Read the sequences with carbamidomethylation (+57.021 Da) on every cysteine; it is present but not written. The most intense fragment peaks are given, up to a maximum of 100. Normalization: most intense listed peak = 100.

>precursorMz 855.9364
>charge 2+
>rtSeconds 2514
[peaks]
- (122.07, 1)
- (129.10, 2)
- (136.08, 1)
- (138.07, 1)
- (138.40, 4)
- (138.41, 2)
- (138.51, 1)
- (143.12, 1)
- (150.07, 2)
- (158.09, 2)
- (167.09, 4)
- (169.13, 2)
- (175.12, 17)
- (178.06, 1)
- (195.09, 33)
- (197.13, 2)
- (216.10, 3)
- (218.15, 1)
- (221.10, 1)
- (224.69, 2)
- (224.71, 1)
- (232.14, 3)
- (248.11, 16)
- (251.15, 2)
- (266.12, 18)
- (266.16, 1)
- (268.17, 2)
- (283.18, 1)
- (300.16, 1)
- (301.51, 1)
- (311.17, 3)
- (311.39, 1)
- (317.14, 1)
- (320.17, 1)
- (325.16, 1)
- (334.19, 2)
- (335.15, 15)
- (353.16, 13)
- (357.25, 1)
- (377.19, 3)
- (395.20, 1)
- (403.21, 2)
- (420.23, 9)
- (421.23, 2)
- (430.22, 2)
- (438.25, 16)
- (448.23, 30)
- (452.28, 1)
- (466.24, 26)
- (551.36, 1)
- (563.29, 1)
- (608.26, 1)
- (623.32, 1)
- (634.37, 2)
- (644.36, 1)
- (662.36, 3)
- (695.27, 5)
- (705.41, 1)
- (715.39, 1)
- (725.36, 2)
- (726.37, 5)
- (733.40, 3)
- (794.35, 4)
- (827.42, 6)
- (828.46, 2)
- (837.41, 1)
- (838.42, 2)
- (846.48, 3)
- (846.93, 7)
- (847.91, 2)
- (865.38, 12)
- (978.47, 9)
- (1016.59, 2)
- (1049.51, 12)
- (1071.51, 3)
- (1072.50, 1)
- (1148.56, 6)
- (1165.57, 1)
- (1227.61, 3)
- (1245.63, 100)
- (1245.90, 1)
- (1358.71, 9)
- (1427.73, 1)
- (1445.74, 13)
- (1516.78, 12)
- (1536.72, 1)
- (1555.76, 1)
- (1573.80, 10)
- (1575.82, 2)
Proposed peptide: HGASLPVAIAVSCSADR
Estimated confidence: 0.99
PTMs: only the fixed ones | Calculated monoisotopic mass: 1709.8519 Da | Error: +3.7 ppm | Share of listed intensity explained: 82% | Bonds covered: 12 of 16 | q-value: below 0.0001 | Neutral mass: 1709.858 Da | Order not shown by the fragments: S12-D16
Identified fragments:
175.12	y1+
695.27	y6+
794.35	y7+
865.38	y8+
978.47	y9+
1049.51	y10+
1148.56	y11+
1245.63	y12+
623.32	y12++
1358.71	y13+
1445.74	y14+
1516.78	y15+
1573.80	y16+
195.09	b2+
266.12	b3+
353.16	b4+
466.24	b5+
563.29	b6+
662.36	b7+
733.40	b8+
846.48	b9+
1016.59	b11+
158.09	y1-NH3+
1227.61	y12-H2O+
1427.73	y14-H2O+
248.11	b3-H2O+
335.15	b4-H2O+
448.23	b5-H2O+
644.36	b7-H2O+
715.39	b8-H2O+
167.09	a2+
325.16	a4+
438.25	a5+
705.41	a8+
846.93	prec-H2O++
169.13	int PV-CO
197.13	int PV
216.10	int GAS
268.17	int PVA
452.28	int PVAIA
551.36	int PVAIAV

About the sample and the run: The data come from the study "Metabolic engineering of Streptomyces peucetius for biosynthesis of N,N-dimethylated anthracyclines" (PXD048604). This one is from Streptomyces peucetius subsp. caesius. Digestion enzyme: trypsin. The fragmentation method was HCD, and the measurements were made on Q Exactive HF.